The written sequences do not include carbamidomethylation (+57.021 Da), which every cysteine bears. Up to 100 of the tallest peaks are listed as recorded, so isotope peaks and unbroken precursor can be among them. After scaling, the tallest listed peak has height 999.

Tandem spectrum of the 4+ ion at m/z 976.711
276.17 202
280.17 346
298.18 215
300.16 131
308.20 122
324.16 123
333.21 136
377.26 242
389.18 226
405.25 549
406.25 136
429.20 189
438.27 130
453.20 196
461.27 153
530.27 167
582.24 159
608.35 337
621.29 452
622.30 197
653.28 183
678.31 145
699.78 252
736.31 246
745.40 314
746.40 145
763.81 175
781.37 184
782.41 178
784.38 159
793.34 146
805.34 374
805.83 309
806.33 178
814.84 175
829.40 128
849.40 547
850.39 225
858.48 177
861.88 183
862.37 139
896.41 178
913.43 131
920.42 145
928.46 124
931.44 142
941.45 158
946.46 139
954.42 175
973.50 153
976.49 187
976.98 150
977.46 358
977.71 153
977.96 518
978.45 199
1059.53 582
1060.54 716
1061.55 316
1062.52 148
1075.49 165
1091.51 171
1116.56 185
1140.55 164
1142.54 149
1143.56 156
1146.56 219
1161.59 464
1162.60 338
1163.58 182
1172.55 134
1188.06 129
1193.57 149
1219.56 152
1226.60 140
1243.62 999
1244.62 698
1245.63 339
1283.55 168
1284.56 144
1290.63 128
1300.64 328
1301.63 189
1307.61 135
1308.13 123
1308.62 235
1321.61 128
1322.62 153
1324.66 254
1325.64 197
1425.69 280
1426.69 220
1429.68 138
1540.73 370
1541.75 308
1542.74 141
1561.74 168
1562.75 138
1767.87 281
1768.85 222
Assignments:
  1060.54 y9
  405.25 internal PLPP
  1161.59 y10
  1540.73 y13
  280.17 b3-H2O
  608.35 y5
  1061.55 y9 isotope
  745.40 y6
  1767.87 y15
  1425.69 y12
  1324.66 y11
  1426.69 y12 isotope
  298.18 b3
  653.28 internal PPEEEA
  858.48 y7
  954.42 b17-NH3++
  582.24 internal PPEEE
  1143.56 y10-H2O
  1322.62 b12
  461.27 y4
  973.50 y8
  1193.57 b11
  746.40 y6 isotope
  333.21 y3
  406.25 internal PLPP isotope
  1307.61 y11-NH3
  324.16 internal PPE
  308.20 internal PLP
Leading candidate: SPLPPEEEAKDEEEDQTLVNLDTYTSDLHFQVSK, firm
PTMs: none | Formula: C169H259N41O65 | Calculated mass: 3902.8222 Da | Bonds covered: 15 of 33 | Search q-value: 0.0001 | Protein match: Heterogeneous nuclear ribonucleoprotein U-like protein 2 (HNRNPUL2, Q1KMD3)

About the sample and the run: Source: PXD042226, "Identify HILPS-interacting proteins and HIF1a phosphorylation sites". Sample organism: Homo sapiens. Conditions of this sample: material: in vitro kinase reaction (recombinant GST-HIF1a); treatment: kinase: PLK1 K82R (kinase-dead control). The proteins were cleaved with trypsin. MS/MS on Q Exactive, fragmentation by HCD.